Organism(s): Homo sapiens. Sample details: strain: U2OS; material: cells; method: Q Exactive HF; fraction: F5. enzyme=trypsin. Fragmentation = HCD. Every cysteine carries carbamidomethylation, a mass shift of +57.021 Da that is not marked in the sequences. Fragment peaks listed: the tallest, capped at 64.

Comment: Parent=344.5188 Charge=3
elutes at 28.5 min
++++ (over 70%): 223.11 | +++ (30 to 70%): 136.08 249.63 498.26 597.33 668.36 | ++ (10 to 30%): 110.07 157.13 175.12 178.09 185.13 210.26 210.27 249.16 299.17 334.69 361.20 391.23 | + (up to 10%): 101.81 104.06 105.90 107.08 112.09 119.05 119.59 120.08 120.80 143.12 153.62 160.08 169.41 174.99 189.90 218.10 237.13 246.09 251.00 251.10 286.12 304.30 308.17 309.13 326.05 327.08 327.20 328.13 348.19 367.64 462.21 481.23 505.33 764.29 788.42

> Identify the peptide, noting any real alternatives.
SYLAVHWR (confidence 0.99)

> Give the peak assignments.
y1 175.12
y2 361.20
y3 498.26
y3 2+ 249.63
y4 597.33
y4 2+ 299.17
y5 668.36
y5 2+ 334.69
y6 2+ 391.23
b2 251.10
y3-NH3 481.23
a2 223.11
int LA-CO 157.13
int LA 185.13
int VH 237.13
int AVH 308.17
int YLA 348.19
imm(H) 110.07
imm(R-NH3) 112.09
imm(Y) 136.08

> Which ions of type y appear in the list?
y1, y2, y3, y4, y5 and y6.

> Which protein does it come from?
Zinc finger protein 845 (ZNF845, Q96IR2), residues 620 to 627.

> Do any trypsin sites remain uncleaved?
None present.

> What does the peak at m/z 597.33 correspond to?
The ion y4 accounts for m/z 597.33: the last 4 residues (VHWR), charge 1+.